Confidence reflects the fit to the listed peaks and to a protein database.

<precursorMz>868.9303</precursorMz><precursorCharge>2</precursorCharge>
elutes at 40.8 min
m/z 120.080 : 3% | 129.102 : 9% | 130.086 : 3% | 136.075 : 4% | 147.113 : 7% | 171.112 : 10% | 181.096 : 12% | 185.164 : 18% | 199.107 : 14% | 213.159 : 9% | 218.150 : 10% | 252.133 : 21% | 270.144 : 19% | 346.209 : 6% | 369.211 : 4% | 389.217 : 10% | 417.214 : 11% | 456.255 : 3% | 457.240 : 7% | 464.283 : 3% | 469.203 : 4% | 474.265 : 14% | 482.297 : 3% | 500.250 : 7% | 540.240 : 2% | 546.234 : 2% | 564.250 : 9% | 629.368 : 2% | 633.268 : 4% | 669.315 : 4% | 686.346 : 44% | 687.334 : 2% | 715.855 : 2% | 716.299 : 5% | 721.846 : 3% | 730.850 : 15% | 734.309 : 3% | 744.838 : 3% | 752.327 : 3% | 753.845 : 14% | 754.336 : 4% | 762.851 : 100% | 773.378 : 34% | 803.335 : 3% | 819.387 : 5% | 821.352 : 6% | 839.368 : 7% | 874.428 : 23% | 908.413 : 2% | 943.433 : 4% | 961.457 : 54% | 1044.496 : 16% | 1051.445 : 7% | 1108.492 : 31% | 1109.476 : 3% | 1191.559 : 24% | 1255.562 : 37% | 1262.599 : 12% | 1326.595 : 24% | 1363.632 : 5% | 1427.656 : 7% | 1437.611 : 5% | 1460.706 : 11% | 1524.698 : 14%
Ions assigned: y1 = 147.113; y2 = 218.150; y3 = 346.209; y4 = 474.265; y6 = 686.346; y7 = 773.378; y8 = 874.428; y9 = 961.457; y10 = 1108.492; y11 = 1255.562; y12 = 1326.595; y13 = 1427.656; y14 = 1524.698; y14++ = 762.851; y15++ = 819.387; b2 = 213.159; b5 = 482.297; b6 = 629.368; y1-H2O = 129.102; y1-NH3 = 130.086; y4-H2O = 456.255; y4-NH3 = 457.240; y6-NH3 = 669.315; y10-CH4SO = 1044.496; y10-NH3++ = 546.234; y11-CH4SO = 1191.559; y12-CH4SO = 1262.599; y14-CH4SO = 1460.706; y14-CH4SO++ = 730.850; y14-H2O++ = 753.845; y14-NH3++ = 754.336; b5-H2O = 464.283; a2 = 185.164; PT-CO internal = 171.112; PT-H2O internal = 181.096; PT internal = 199.107; PTA-H2O internal = 252.133; PTA internal = 270.144; PTAF internal = 417.214; PDQQ internal = 469.203; PDQQA internal = 540.240; PTAFM[Oxidation] internal = 564.250; imm F = 120.080
Interpretation: VLPTAFM[Oxidation]STSPDQQAK (confidence 99%)
Modified residues: oxidation on M7; Calculated mass: 1735.8451 Da; Mass error: +0.6 ppm; Cleavages seen: 14 of 15; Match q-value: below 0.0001; Taxon: Sordaria macrospora; Neutral mass: 1735.846 Da

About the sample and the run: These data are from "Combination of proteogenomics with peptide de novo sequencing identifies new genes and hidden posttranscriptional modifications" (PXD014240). Species of origin: Sordaria macrospora. Experimental condition: strain: R19027 (wild type); genotype: wild type; genome: PRJNA391581; material: mycelium; time: 7 days; medium: BMM liquid medium; method: trypsin digestion, pH 8. Enzyme: trypsin.